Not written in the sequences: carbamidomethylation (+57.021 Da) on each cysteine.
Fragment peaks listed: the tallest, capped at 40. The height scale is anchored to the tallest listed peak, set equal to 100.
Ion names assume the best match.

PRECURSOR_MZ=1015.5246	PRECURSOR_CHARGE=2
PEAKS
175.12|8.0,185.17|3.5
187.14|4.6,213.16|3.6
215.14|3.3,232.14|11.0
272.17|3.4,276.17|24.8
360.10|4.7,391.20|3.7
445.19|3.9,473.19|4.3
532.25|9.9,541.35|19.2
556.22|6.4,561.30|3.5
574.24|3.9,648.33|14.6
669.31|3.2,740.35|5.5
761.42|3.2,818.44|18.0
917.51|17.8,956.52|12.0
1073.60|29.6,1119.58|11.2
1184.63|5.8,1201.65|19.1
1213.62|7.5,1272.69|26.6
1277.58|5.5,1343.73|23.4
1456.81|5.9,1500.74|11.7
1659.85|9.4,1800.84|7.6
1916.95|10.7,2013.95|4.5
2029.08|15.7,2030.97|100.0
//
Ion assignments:
* 175.12 = y1 +R
* 276.17 = y2 +T
* 391.20 = y3 +D
* 561.30 = y5 +GI
* 648.33 = y6 +S
* 761.42 = y7 +I
* 818.44 = y8 +G
* 917.51 = y9 +V
* 1073.60 = y11 +GV
* 1201.65 = y12 +Q
* 1272.69 = y13 +A
* 1343.73 = y14 +A
* 1456.81 = y15 +L
* 215.14 = b2 +TL
* 445.19 = b4 +DD
* 574.24 = b5 +E
* 1184.63 = y12-NH3
* 556.22 = b5-H2O
* 669.31 = b6-H2O
* 740.35 = b7-H2O
* 187.14 = a2
* 360.10 = internal-DDE
* 473.19 = internal-LDDE
Sequence: TLDDELAAQGVVGISGIDTR
Reliability: 99%
Elemental formula: C85H144N24O33
Theoretical neutral mass: 2029.0328 Da
Backbone bonds with an ion: 15 of 19
Observed mass: 2029.035 Da
Stretches of unproven order: T1-L2, G10-V11, G16-I17

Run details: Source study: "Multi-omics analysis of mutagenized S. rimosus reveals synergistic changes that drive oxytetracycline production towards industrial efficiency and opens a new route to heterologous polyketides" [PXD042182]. Source species: Streptomyces rimosus subsp. rimosus. Recorded for this sample: material: cells. The proteins had been digested by trypsin. Source instrument: Q Exactive HF. Where isotope peaks gave a fragment's charge, it was converted to its singly charged m/z.